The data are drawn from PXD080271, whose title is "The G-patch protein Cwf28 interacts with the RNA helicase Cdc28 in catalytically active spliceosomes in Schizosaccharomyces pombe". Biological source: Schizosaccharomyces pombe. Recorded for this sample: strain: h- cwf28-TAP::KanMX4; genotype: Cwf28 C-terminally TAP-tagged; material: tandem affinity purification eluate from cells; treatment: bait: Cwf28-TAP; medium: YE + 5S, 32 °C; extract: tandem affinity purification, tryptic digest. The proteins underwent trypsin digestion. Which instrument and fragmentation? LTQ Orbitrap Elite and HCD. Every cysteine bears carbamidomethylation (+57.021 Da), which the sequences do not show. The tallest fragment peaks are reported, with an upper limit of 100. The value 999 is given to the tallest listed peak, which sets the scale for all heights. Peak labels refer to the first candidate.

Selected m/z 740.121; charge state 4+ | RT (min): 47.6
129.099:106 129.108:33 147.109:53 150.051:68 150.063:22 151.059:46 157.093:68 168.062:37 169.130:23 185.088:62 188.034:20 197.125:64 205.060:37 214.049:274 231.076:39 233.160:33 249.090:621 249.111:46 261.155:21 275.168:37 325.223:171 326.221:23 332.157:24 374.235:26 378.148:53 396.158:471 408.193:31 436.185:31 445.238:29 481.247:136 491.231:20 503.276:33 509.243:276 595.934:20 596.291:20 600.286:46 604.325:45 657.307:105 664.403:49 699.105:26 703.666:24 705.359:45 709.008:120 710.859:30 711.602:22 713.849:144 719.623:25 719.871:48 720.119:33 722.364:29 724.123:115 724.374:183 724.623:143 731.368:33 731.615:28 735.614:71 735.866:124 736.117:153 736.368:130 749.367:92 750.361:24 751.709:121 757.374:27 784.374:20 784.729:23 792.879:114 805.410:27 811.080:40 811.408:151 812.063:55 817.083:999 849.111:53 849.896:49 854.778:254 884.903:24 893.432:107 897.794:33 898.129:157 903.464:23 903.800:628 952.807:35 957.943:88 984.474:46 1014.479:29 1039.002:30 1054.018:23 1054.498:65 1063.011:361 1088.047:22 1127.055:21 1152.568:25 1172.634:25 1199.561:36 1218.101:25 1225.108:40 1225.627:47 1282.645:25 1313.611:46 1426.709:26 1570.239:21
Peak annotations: y2 = 275.168, y3 = 374.235, y4 = 503.276, y5 = 604.325, y8 = 984.474, y10 = 1199.561, y10^2+ = 600.286, y11 = 1313.611, y11^2+ = 657.307, y12 = 1426.709, y12^2+ = 713.849, y13^2+ = 749.367, y14^2+ = 792.879, y15^2+ = 849.896, y16^2+ = 893.432, y17^2+ = 957.943, y18^2+ = 1014.479, y19^2+ = 1063.011, y19^3+ = 709.008, y20^2+ = 1127.055, y20^3+ = 751.709, y21^3+ = 784.729, y22^2+ = 1225.108, y22^3+ = 817.083, y23^3+ = 854.778, y24^3+ = 903.800, y25^3+ = 952.807, b2 = 249.090, b3 = 396.158, b4 = 509.243, b6 = 705.359, b10 = 1172.634, y14-17^2+ = 784.374, y16-17^2+ = 884.903, y19-18^2+ = 1054.018, y19-17^2+ = 1054.498, b2-18 = 231.076, b3-18 = 378.148, b4-18 = 491.231, b13-17^2+ = 722.364, a4 = 481.247, precursor-64^4+ = 724.123, precursor-18^4+ = 735.614, precursor-17^4+ = 735.866, internal-PVK = 325.223, internal-M(+15.99)FL = 408.193, internal-PVKPLE = 664.403, precursor-64^4+ 13C = 724.374, precursor-64^4+ 13C2 = 724.623, precursor-17^4+ 13C = 736.117, precursor-17^4+ 13C2 = 736.368
Putative peptide: TM(+15.99)FLPVKPLESNSALNSQNEHTEVQK (0.99)
PTMs: oxidation on M2
Measured neutral mass: 2956.455 Da
Order not shown by the fragments: S17-Q18, N19-H21, Q25-K26